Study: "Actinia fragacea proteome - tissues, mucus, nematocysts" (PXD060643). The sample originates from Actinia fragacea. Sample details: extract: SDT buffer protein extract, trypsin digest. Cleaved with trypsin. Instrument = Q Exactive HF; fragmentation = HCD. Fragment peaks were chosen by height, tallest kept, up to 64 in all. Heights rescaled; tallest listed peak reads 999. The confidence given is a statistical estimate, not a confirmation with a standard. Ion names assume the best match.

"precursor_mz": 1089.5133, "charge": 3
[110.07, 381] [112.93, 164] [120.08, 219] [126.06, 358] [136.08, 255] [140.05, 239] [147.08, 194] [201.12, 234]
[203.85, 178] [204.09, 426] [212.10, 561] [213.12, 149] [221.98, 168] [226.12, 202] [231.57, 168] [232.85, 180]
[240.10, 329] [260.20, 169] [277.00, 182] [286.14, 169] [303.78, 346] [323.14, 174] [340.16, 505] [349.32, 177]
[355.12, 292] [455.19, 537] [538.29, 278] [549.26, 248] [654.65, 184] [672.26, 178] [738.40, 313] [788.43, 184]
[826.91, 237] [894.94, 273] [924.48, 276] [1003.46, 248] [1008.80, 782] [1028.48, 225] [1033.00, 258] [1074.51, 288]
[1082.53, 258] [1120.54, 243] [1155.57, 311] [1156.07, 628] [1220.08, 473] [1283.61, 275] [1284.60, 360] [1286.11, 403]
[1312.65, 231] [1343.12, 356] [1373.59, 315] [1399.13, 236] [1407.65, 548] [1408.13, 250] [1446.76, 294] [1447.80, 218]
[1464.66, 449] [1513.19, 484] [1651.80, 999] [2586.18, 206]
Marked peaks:
ion	m/z
y5+	549.26
y11+	1120.54
y12+	1283.61
y16+	1651.80
y17++	894.94
y19++	1033.00
y20++	1082.53
y21++	1156.07
y23++	1286.11
y25++	1407.65
y26++	1464.66
y27++	1513.19
y25-NH3++	1399.13
PNQ internal	340.16
PNQD internal	455.19
immonium H	110.07
immonium F	120.08
immonium Y	136.08
y12+ 13C	1284.60
Possible peptides:
  AGLPNQDMEFVQ[Deamidated]FHPTGIYGAGC[Carbamidomethyl]LITEGSR, 70%
  AGLPNQ[Deamidated]DMEFVQFHPTGIYGAGC[Carbamidomethyl]LITEGSR, 10%
  AGLPN[Deamidated]QDMEFVQFHPTGIYGAGC[Carbamidomethyl]LITEGSR, 5%
  something else, 15%
Positional isomers that this scan does not fully resolve.
Protein match: Succinate dehydrogenase [ubiquinone] flavoprotein subunit, mitochondrial (LOC116293155, A0A6P8HUS3)
Protein positions: 283-312